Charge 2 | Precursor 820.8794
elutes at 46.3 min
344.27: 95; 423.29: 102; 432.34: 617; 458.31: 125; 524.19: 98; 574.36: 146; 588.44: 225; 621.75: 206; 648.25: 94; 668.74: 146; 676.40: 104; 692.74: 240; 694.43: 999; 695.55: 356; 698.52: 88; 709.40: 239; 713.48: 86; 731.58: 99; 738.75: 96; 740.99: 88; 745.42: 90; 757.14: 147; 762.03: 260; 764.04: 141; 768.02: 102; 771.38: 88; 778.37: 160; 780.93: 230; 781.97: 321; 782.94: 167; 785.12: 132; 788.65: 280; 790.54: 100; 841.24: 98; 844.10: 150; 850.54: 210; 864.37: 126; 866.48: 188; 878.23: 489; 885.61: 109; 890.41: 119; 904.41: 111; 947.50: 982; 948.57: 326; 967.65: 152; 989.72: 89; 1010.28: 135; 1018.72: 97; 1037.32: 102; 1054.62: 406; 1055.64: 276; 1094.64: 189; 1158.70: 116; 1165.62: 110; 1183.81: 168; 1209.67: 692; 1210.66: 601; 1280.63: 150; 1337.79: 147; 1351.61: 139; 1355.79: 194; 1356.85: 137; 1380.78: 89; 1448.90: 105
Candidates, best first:
* [+42.0106]-SRTAESTGDFDAVSR (prob. 99%)
Chemical formula: C66H105N21O28 | Mass error: +0.3 ppm | Intensity explained: 49% | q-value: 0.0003
Identified fragments: {"y3-NH3+": 344.27, "y4+": 432.34, "b4+": 458.31, "y6+": 694.43, "y6+ M+1": 695.55, "y8+": 866.48, "b9+": 947.50, "b9+ M+1": 948.57, "y9+": 967.65, "y10+": 1054.62, "y10+ M+1": 1055.64, "b10+": 1094.64, "y11-H2O+": 1165.62, "b11+": 1209.67, "b11+ M+1": 1210.66, "b12+": 1280.63, "y13+": 1355.79, "y13+ M+1": 1356.85}

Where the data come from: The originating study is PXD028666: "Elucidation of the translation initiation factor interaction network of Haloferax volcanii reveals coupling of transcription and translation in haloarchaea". The sample originates from Haloferax volcanii. Nickel-chelating Sepharose affinity eluates dialyzed, trypsin digested, C18 desalted; nanoLC on 50 cm C18 column, Orbitrap Velos Pro, data-dependent CID or HCD MS/MS; Proteome Discoverer SEQUEST search. The enzyme used for digestion was trypsin. Peptides were fragmented with CID and the spectra were recorded on LTQ Orbitrap Velos. Fragment m/z values are accurate only to about 0.5.